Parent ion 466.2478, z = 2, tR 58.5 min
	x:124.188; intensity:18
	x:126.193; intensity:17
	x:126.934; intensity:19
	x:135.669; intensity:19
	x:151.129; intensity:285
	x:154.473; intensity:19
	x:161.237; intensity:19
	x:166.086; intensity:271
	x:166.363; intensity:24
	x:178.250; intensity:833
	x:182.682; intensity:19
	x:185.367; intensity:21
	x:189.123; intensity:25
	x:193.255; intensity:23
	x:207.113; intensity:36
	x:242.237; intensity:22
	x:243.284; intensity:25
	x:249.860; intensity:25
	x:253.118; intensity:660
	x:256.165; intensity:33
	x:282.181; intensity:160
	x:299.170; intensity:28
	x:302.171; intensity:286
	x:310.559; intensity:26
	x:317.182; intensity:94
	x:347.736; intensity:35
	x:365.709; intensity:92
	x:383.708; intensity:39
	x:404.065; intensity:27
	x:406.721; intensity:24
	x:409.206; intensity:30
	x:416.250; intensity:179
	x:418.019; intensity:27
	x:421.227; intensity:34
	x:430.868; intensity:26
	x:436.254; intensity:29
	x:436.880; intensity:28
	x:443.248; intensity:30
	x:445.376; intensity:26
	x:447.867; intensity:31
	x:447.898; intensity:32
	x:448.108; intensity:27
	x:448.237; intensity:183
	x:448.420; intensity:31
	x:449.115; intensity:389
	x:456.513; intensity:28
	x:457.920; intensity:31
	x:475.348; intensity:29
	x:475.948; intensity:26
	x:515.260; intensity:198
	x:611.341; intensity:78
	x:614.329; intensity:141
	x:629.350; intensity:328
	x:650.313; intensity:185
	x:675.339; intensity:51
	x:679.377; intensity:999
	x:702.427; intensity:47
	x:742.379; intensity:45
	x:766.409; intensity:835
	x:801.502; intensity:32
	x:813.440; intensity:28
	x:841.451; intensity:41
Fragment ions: 166.086 y1 +F, 253.118 y2 +S, 409.206 y4 +GV, 650.313 y7 +PGS, 282.181 b3 +IPA, 436.254 b5 +PG, 679.377 b8 +SGV, 766.409 b9 +S
Putative peptide: IPAPGSGVSF [secure]
Modifications: none
Formula: C43H66N10O13
Monoisotopic mass: 930.4811 Da
Precursor error: -0.0 ppm
Matched intensity: 43%
Bonds covered: 5 of 9
Protein match: Serine/threonine-protein kinase D2 (PRKD2, Q9BZL6)
Residues: 38-47
Taxon: Homo sapiens
Measured neutral mass: 930.481 Da
Residues the ladder does not order: I1-A3, P4-G5, G7-V8

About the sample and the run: The analysed material came from Homo sapiens. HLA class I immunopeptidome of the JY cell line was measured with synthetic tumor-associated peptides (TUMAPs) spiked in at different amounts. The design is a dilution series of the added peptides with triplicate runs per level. Digestion protocol: none (no protease). Fragmentation mode: CID.